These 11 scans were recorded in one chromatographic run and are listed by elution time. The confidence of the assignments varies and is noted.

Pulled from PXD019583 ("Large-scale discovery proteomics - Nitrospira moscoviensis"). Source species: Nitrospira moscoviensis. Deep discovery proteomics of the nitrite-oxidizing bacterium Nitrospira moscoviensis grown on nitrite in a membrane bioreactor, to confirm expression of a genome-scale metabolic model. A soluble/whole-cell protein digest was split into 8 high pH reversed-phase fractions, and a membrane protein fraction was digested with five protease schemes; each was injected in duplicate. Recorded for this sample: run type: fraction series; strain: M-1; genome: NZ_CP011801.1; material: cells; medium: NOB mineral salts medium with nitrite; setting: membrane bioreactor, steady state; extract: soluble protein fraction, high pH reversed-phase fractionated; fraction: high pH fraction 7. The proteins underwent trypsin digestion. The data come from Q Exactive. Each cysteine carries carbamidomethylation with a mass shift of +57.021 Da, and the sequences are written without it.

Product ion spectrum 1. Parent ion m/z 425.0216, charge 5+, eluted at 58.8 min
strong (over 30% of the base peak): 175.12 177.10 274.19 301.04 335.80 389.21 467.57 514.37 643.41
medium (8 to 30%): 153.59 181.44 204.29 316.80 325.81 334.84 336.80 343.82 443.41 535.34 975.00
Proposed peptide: LKGHVVACPWHDLAFDVR via the M+1 peak [very likely, 85%]
Modifications: only the fixed ones
Protein match: Putative 2Fe-2S ferredoxin (NITMOv2_4488, A0A0K2GJR2)
Position in protein: 56-73
Taxon: Nitrospira moscoviensis
Peak labels: 175.12: y1, 274.19: y2, 389.21: y3, 467.57: b12^3, 535.34: b5

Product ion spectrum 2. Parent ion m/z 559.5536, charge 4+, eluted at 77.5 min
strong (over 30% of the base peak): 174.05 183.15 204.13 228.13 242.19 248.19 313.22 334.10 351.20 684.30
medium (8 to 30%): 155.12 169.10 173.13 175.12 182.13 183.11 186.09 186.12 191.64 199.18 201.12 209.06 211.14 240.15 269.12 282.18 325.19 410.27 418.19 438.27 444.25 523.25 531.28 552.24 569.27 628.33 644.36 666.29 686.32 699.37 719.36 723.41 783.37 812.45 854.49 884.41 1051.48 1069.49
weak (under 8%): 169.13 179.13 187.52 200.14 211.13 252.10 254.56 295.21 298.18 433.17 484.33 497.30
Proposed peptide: IKAPISSDKLIGQTVDW(diox)FGK [very likely, 90%]
Modifications: dioxidation on W17
Error: -4.2 ppm
Protein match: Plastocyanin-like domain-containing protein (NITMOv2_3660, A0A0K2GHG0)
Position in protein: 559-578
Taxon: Nitrospira moscoviensis
Peak labels: 169.10: int. AP, 173.13: int. IS-28, 183.11: int. IS-18, 183.15: int. PI-28, 186.09: int. GQ, 186.12: y2-18, 200.14: int. KA, 201.12: int. IS, 204.13: y2, 211.14: int. PI, 242.19: b2, 282.18: int. API, 295.21: b3-18, 298.18: int. PIS, 313.22: b3, 334.10: int. DW(diox), 351.20: y3, 410.27: b4, 418.19: int. SSDK, 433.17: int. VDW(diox), 444.25: int. SDKL, 552.24: y4-17, 569.27: y4, 628.33: int. PISSDK, 666.29: y5-18, 684.30: y5, 783.37: y6, 812.45: b8, 884.41: y7, 1051.48: y9-18, 1069.49: y9

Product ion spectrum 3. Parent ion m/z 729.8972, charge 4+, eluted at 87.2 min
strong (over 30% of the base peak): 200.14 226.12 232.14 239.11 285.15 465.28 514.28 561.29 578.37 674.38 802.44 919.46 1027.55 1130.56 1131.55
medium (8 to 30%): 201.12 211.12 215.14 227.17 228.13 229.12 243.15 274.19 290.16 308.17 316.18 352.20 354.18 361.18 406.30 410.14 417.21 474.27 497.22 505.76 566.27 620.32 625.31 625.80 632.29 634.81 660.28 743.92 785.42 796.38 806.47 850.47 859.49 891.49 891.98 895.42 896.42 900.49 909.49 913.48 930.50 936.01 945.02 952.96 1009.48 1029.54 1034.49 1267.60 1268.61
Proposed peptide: HTLLIIDAPIRGWETTAPQQLSLEGR via the M+1 peak [near certain, 99%]
Modifications: none
Protein match: Peptidase C14 caspase domain-containing protein (NITMOv2_3180, A0A0K2GFF4)
Position in protein: 163-188
Taxon: Nitrospira moscoviensis
Peak labels: 201.12: int. LS, 211.12: a2, 215.14: int. TL, 226.12: int. PQ, 227.17: int. LL, 229.12: int. ID, 232.14: y2, 239.11: b2, 352.20: b3, 354.18: int. PQQ, 361.18: y3, 465.28: b4, 474.27: y4, 505.76: y9-17^2, 514.28: y9^2, 561.29: y5, 578.37: b5, 674.38: y6, 743.92: b13^2, 785.42: y7-17, 802.44: y7, 806.47: b7, 850.47: b15-17^2, 859.49: b8-18, 900.49: b16-18^2, 909.49: b16^2, 913.48: y8-17, 930.50: y8, 936.01: b17-18^2, 945.02: b17^2, 1027.55: y9

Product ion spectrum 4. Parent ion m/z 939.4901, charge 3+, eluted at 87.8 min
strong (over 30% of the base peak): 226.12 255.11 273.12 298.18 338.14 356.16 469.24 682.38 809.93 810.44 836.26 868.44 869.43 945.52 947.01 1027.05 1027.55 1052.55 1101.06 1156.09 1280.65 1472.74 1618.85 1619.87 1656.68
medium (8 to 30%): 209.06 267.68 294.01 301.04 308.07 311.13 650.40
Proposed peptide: GNTTLQFYGLTPQLVEAIADRNHQK via the M+2 peak [very likely, 90%]
Modifications: none
Protein match: C-methyltransferase (NITMOv2_3502, A0A0K2GGB2)
Position in protein: 338-362
Taxon: Nitrospira moscoviensis
Peak labels: 226.12: int. PQ, 255.11: b3-18, 273.12: b3, 356.16: b4-18, 469.24: b5-18, 682.38: y5, 809.93: y14^2, 810.44: y14^2 M+1, 868.44: y7, 945.52: y17^2, 1027.05: y18^2, 1027.55: y18^2 M+1, 1052.55: y9, 1156.09: y20-17^2, 1280.65: y11, 1618.85: y14

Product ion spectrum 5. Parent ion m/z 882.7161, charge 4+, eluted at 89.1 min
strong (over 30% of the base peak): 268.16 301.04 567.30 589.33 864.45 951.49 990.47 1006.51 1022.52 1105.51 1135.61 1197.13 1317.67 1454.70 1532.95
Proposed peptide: LTADHATIQALPGILTATGQVHLVDSQADLTAER via the M+1 peak [very likely, 90%]
Modifications: none
Protein match: LPS-assembly protein LptD (NITMOv2_1443, A0A0K2GA99)
Position in protein: 75-108
Taxon: Nitrospira moscoviensis
Peak labels: 268.16: b3-18, 589.33: y5, 951.49: b9, 990.47: y9, 1006.51: y19^2, 1022.52: b10, 1105.51: y10, 1135.61: b11, 1317.67: y12, 1454.70: y13

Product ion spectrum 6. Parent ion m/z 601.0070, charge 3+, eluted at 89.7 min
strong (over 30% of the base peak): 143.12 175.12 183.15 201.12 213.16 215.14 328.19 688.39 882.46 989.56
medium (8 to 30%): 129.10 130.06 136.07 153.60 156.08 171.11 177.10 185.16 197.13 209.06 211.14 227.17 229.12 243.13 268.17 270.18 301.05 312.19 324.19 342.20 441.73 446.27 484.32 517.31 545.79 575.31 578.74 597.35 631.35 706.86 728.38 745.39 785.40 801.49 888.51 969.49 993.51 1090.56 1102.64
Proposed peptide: VDILVGLPTFNNAATVR via the M+1 peak [near certain, 99%]
Modifications: none
Protein match: Glycosyl transferase, family 2 (NITMOv2_3872, A0A0K2GHC9)
Position in protein: 20-36
Taxon: Nitrospira moscoviensis
Peak labels: 175.12: y1, 268.17: int. GLP, 270.18: int. LVG, 312.19: int. LPT, 328.19: b3, 342.20: int. DIL, 446.27: y4, 517.31: y5, 545.79: y10^2, 597.35: b6, 631.35: y6, 745.39: y7, 993.51: y9, 1090.56: y10

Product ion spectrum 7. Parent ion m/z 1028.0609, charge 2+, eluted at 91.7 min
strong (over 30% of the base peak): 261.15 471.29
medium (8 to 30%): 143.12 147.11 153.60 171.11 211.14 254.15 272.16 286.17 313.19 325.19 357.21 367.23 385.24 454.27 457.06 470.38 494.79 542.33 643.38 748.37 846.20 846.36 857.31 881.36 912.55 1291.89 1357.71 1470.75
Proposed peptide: AVTLAQLGCIDGIVTAPINK via the M+1 peak [likely, 75%]; else AVTLAQ(deam)LGCIDGIVTAPINK [long shot, 25%]
The 1 Da shift has two readings: isotope or deamidation.
Protein match: 4-hydroxythreonine-4-phosphate dehydrogenase (pdxA, A0A0K2G7I5)
Position in protein: 120-139
Taxon: Nitrospira moscoviensis
Peak labels for the first candidate: 143.12: a2, 147.11: y1, 171.11: b2, 211.14: int. PI, 254.15: b3-18, 261.15: y2, 272.16: b3, 286.17: int. TLA, 313.19: int. LAQ, 325.19: int. PIN, 357.21: y3-17, 367.23: b4-18, 385.24: b4, 454.27: y4-17, 471.29: y4, 542.33: y5, 643.38: y6, 912.55: y9, 1357.71: y13

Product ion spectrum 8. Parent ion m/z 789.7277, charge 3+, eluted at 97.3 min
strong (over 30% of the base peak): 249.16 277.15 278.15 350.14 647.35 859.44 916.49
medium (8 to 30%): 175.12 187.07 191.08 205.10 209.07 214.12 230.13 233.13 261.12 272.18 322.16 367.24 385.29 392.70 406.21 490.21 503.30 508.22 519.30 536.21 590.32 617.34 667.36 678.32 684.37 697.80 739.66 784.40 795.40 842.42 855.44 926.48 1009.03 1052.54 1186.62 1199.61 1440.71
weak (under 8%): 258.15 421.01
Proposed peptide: ADYWIPLRPESDGSLFLGAMK via the M+1 peak [very likely, 90%]
Modifications: none
Protein match: Putative Nitrite oxidoreductase, alpha subunit (NITMOv2_4028, A0A0K2GIJ0)
Position in protein: 345-365
Taxon: Nitrospira moscoviensis
Peak labels: 187.07: b2, 258.15: int. GSL, 278.15: y2, 367.24: int. PLR, 406.21: y4, 508.22: a4, 519.30: y5, 536.21: b4, 859.44: b7, 1009.03: y18^2

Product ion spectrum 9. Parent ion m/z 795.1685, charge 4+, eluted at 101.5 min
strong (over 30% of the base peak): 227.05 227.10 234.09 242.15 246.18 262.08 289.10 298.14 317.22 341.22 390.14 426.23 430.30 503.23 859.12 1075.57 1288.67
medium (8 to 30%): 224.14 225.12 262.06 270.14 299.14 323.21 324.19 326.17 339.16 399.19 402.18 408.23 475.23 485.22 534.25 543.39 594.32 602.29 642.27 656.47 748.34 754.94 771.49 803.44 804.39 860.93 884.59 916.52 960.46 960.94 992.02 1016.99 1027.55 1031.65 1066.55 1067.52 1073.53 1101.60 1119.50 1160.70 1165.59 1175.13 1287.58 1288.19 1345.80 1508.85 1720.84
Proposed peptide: TCQLVPEAKPATEQDYGKEFLDLILAVK via the M+1 peak [near certain, 99%]
Modifications: only the fixed ones
Protein match: Gamma-glutamyl phosphate reductase (proA, A0A0K2GFW8)
Position in protein: 314-341
Taxon: Nitrospira moscoviensis
Peak labels: 227.10: int. PE, 234.09: a2, 242.15: int. QL, 246.18: y2, 262.08: b2, 270.14: int. PAT, 289.10: int. CQ, 298.14: int. PEA, 317.22: y3, 326.17: int. VPE, 341.22: int. QLV, 390.14: b3, 399.19: int. PATE, 402.18: int. CQL, 426.23: int. PEAK, 430.30: y4, 475.23: a4, 485.22: b4-18, 503.23: b4, 543.39: y5, 594.32: int. PEAKPA, 602.29: b5, 642.27: int. PATEQD, 656.47: y6, 754.94: y13^2, 771.49: y7, 803.44: y14-18^2, 859.12: y23^3, 884.59: y8, 1031.65: y9, 1066.55: y19-18^2, 1075.57: y19^2, 1160.70: y10, 1175.13: y21^2, 1288.19: y23^2, 1345.80: y12, 1508.85: y13

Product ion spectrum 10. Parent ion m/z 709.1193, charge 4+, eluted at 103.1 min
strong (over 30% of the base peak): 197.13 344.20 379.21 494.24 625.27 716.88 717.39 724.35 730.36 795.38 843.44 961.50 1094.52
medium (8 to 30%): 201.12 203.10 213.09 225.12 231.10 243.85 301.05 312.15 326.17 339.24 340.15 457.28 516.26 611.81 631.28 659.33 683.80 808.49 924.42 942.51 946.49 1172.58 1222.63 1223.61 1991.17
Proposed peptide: AKGMGADVIVTEIDPLKGLEAVMDGFR via the M+1 peak [near certain, 99%]
Modifications: none
Protein match: Adenosylhomocysteinase (ahcY, A0A0K2G8F8)
Position in protein: 226-252
Taxon: Nitrospira moscoviensis
Peak labels: 201.12: int. VT, 203.10: int. TE-28, 213.09: int. DP, 231.10: int. TE, 326.17: int. IDP, 339.24: int. PLK, 379.21: y3, 494.24: y4, 516.26: b6, 611.81: y11^2, 625.27: y5, 631.28: b7, 716.88: y13^2, 724.35: y6, 730.36: b8, 795.38: y7, 843.44: b9, 924.42: y8, 942.51: b10, 1094.52: y10, 1172.58: b12, 1222.63: y11

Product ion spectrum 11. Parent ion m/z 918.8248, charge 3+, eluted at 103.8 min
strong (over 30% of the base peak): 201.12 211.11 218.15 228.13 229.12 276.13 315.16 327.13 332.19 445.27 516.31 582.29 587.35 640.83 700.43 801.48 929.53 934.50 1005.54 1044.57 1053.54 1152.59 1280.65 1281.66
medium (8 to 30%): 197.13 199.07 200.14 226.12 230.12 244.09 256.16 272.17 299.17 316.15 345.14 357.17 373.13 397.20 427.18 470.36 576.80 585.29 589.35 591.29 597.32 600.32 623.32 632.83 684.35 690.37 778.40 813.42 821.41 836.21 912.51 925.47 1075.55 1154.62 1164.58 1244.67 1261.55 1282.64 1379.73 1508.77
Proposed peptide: VQEDLVHLAFQVESLDQTIAALNAK via the M+2 peak [near certain, 99%]
Modifications: none
Protein match: Putative lactoylglutathione lyase (NITMOv2_0524, A0A0K2G7Q7)
Position in protein: 78-102
Taxon: Nitrospira moscoviensis
Peak labels: 200.14: a2, 201.12: y2-17, 211.11: b2-17, 218.15: y2, 228.13: b2, 229.12: int. DL, 244.09: int. DQ, 256.16: int. IAA, 276.13: int. FQ, 299.17: int. ALN, 315.16: y3-17, 316.15: int. VES, 327.13: int. DQT-18, 332.19: y3, 345.14: int. DQT, 357.17: b3, 373.13: int. QED, 445.27: y4, 516.31: y5, 576.80: b10^2, 585.29: b5, 587.35: y6, 640.83: b11^2, 684.35: b6, 690.37: b12^2, 700.43: y7, 801.48: y8, 821.41: b7, 912.51: y9-17, 929.53: y9, 934.50: b8, 1005.54: b9, 1044.57: y10, 1152.59: b10, 1244.67: y12, 1280.65: b11, 1281.66: b11 M+1, 1379.73: b12, 1508.77: b13